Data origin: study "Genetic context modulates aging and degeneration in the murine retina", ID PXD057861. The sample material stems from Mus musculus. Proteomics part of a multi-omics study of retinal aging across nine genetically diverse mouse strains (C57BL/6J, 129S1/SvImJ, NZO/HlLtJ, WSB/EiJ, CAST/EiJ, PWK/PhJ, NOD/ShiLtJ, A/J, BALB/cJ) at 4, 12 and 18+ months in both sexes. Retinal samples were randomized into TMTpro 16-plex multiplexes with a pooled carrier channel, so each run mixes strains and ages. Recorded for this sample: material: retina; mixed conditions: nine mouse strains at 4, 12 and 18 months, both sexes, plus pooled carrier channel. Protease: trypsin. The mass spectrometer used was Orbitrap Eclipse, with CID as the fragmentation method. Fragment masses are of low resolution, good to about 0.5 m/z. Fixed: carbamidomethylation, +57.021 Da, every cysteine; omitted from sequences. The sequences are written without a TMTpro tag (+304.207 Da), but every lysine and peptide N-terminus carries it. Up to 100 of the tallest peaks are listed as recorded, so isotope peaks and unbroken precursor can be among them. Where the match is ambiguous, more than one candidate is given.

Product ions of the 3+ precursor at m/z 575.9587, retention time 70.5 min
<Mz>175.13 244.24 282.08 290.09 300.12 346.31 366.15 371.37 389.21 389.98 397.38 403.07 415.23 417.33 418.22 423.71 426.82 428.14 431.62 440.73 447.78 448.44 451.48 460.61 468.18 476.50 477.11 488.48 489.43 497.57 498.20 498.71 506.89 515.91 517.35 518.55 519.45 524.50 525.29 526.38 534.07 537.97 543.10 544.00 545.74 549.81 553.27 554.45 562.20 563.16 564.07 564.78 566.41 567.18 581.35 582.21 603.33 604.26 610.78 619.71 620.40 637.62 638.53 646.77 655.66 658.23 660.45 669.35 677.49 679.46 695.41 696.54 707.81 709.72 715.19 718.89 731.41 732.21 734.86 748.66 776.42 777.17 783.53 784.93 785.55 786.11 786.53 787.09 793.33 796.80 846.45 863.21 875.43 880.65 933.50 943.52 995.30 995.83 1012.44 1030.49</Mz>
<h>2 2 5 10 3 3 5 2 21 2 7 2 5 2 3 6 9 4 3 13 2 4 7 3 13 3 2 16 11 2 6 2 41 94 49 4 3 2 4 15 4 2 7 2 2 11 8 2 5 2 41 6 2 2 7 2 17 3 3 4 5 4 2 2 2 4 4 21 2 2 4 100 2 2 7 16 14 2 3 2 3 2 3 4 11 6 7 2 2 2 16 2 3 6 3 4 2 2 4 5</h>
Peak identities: y_2 (290.09) | y_3 (389.21) | y_4 (488.48) | y_5 (603.33) | y_6 (731.41) | y_7 (846.45) | y_8 (933.50) | y_9 (1030.49) | y_9²⁺ (515.91) | b_1 (468.18) | b_2 (581.35) | b_3 (696.54) | b_5 (880.65) | b_5²⁺ (440.73) | b_9²⁺ (669.35) | b_10²⁺ (718.89) | y_9-H2O²⁺ (506.89) | b_2+i (582.21) | y_5+i (604.26) | y_6+i (732.21)
What it could be:
1. YLDPSDQDVVDR | high, 99%
Share of listed intensity explained: 52%; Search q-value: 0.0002; Source protein: Rod outer segment membrane protein 1 (Rom1, P32958); Position in protein: 187-198; Species: Mus musculus; Observed mass: 1724.854 Da; Order not fixed by the main ion series: D11-R12